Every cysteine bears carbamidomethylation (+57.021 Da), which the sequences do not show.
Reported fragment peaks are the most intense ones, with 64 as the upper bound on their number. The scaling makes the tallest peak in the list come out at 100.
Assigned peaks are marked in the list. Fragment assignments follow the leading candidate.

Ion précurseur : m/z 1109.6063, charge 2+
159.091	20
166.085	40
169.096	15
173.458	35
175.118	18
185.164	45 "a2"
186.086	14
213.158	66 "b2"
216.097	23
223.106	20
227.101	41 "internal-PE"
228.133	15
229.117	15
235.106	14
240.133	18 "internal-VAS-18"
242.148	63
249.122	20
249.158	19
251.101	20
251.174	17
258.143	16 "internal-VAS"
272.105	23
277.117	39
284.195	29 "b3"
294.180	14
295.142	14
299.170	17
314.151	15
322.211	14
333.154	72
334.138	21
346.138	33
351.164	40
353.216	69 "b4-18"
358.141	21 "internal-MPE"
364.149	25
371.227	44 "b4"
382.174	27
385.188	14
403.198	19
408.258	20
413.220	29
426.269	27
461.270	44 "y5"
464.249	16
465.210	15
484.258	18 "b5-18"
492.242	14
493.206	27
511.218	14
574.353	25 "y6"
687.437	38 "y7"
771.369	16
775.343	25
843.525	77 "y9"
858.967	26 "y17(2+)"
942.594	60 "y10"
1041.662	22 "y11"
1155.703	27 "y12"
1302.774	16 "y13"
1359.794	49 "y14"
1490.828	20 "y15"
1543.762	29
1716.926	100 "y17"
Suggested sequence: LVASMPEMGFNVVGVLLGSGIK (99%)
Modifications: none
Elemental formula: C100H168N24O28S2
Calculated monoisotopic mass: 2217.1901 Da
Mass error: +3.6 ppm
Matched intensity: 47%
Bond coverage: 14 of 21
Precursor neutral mass: 2217.198 Da
Residues whose order the peaks leave open: L1-V2, P6-E7, G14-V15, G18-K22

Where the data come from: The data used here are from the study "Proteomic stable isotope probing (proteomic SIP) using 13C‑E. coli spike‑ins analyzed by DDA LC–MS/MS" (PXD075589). The proteins were cleaved with trypsin. Instrument: Orbitrap Fusion, HCD.